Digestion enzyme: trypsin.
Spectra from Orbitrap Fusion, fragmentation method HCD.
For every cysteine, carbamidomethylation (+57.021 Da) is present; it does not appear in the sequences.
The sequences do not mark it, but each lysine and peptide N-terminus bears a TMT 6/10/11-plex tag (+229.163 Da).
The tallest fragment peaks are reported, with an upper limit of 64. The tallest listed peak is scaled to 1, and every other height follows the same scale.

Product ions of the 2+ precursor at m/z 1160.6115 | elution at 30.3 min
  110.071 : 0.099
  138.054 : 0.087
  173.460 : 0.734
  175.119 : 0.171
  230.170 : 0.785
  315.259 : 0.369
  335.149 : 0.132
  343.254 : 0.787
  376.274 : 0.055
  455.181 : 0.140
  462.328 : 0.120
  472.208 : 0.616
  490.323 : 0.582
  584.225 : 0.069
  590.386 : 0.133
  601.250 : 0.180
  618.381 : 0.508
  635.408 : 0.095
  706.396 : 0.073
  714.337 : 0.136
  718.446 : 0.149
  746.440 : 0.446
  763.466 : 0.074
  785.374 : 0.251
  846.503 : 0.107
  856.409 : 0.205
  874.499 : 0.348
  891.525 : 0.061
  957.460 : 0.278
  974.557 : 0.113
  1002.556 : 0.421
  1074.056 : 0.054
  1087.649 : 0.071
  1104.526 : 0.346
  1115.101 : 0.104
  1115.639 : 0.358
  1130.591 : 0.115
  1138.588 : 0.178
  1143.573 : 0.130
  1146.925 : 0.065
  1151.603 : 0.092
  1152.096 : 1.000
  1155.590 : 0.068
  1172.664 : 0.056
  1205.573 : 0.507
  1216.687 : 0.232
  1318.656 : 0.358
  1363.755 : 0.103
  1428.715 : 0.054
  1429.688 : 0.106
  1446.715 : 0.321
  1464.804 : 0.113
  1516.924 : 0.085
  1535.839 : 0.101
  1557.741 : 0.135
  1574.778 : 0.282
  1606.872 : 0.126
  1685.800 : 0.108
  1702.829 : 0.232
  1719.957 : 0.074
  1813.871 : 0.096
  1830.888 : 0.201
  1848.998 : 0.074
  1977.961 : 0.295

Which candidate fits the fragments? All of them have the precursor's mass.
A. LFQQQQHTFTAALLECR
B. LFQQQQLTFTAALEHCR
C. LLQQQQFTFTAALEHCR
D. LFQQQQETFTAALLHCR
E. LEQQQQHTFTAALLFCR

Answer: B
In terms of matched b and y ions, the counts are 14 for A, 30 for B, 20 for C, 16 for D and 4 for E.

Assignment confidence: 99%
Fragment matches:
175.119	y1
335.149	y2
472.208	y3
601.250	y4
714.337	y5
785.374	y6
856.409	y7
957.460	y8
1104.526	y9
1205.573	y10
1318.656	y11
1446.715	y12
1574.778	y13
1702.829	y14
1830.888	y15
1977.961	y16
343.254	b1
490.323	b2
618.381	b3
746.440	b4
874.499	b5
1002.556	b6
1115.639	b7
1216.687	b8
1363.755	b9
1464.804	b10
1535.839	b11
1606.872	b12
1719.957	b13
1848.998	b14
455.181	y3-NH3
584.225	y4-NH3
1428.715	y12-H2O
1429.688	y12-NH3
1557.741	y13-NH3
1685.800	y14-NH3
1813.871	y15-NH3
315.259	a1
462.328	a2
590.386	a3
718.446	a4
846.503	a5
974.557	a6
1087.649	a7
1151.603	p-H2O 2+
1152.096	p-NH3 2+
110.071	immonium H
230.170	whole tag